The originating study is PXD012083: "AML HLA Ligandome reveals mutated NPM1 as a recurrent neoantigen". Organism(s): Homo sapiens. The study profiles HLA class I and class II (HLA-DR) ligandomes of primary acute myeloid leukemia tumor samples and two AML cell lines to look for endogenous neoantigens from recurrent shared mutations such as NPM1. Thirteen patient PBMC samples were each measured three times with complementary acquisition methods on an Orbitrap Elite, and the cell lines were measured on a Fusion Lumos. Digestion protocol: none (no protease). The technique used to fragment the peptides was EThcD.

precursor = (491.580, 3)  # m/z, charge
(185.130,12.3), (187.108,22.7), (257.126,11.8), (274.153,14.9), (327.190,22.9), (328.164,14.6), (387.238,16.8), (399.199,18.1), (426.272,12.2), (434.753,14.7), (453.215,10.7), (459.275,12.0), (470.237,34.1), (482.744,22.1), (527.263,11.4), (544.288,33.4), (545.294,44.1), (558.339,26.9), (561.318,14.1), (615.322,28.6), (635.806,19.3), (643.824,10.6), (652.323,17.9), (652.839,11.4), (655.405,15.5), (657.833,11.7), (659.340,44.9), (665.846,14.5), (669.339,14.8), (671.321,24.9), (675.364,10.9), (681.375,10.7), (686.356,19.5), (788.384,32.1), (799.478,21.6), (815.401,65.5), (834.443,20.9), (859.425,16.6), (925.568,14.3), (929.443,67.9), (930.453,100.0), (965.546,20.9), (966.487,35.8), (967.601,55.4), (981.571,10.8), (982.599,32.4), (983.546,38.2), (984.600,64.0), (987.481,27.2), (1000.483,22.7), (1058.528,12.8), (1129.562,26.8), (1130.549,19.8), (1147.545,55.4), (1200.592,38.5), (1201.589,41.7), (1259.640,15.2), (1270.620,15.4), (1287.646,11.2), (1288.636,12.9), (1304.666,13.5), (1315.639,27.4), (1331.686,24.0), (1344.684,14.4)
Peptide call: AANAAAGAAENAFRAP [confident]
Theoretical neutral mass: 1471.7168 Da | Explained intensity: 58% | Cleavages seen: 12 of 15 | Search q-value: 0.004 | Source protein: Secretory carrier-associated membrane protein 3 (SCAMP3, O14828) | Position in protein: 332-347 | Taxon: Homo sapiens
Peak identities:
z9 930.453
c11 929.443
c10 815.401
c13 1147.545
z6 659.340
z5 545.294
z13 isotope 1201.589
z13 1200.592
b6 470.237
c7 544.288
z7 788.384
c8 615.322
z14+H 1315.639
z10 987.481
z12 1129.562
z3 327.190
y2 187.108
c12 1000.483
c9 686.356
b5 399.199
c14++ 652.323
z8 859.425
c3 274.153
b9 669.339
b4 328.164
y5 561.318
z11 1058.528
b3 257.126
b7 527.263
y6 675.364
b6-NH3 453.215
b14++ 643.824